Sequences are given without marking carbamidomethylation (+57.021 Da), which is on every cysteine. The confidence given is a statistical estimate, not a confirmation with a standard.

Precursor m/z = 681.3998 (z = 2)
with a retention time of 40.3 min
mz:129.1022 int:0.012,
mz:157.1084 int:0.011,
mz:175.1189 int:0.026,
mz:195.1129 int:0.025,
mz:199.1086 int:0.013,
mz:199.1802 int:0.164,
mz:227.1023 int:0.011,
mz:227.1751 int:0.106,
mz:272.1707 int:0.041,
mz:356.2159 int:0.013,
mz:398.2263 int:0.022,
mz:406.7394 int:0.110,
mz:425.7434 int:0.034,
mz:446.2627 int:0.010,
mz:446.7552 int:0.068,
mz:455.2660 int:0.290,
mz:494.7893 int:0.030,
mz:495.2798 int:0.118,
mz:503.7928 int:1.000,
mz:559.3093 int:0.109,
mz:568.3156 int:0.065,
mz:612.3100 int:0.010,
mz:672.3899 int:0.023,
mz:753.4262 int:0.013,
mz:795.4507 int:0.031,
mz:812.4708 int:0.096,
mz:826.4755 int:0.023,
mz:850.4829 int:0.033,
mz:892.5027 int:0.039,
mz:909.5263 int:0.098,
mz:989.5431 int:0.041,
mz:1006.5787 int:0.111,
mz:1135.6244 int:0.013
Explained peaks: 157.1084 y1-H2O+, 175.1189 y1+, 195.1129 int PP, 199.1086 int EP-CO, 199.1802 a2+, 227.1023 int EP, 227.1751 b2+, 272.1707 y2+, 356.2159 b3+, 398.2263 y7-NH3++, 406.7394 y7++, 446.2627 y8-H2O++, 446.7552 y8-NH3++, 455.2660 y8++, 494.7893 y9-H2O++, 495.2798 y9-NH3++, 503.7928 y9++, 559.3093 y10-H2O++, 568.3156 y10++, 672.3899 prec-H2O++, 795.4507 y7-NH3+, 812.4708 y7+, 892.5027 y8-NH3+, 909.5263 y8+, 989.5431 y9-NH3+, 1006.5787 y9+, 1135.6244 y10+
Peptide call: LIEPPPSLSRPR, 0.99
Mods: none | Chemical formula: C61H104N18O17 | Monoisotopic mass: 1360.7827 Da | Error: +1.7 ppm | Share of listed intensity explained: 96% | Bonds covered: 6 of 11 | Order not fixed by the main ion series: P6-R10

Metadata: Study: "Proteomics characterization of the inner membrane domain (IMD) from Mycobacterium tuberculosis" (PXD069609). The sample comes from Mycobacterium tuberculosis TBR27. Conditions of this sample: material: inner membrane domain fraction; medium: Middlebrook 7H9 with OADC. Protein digestion was performed with trypsin. These spectra were measured on Q Exactive.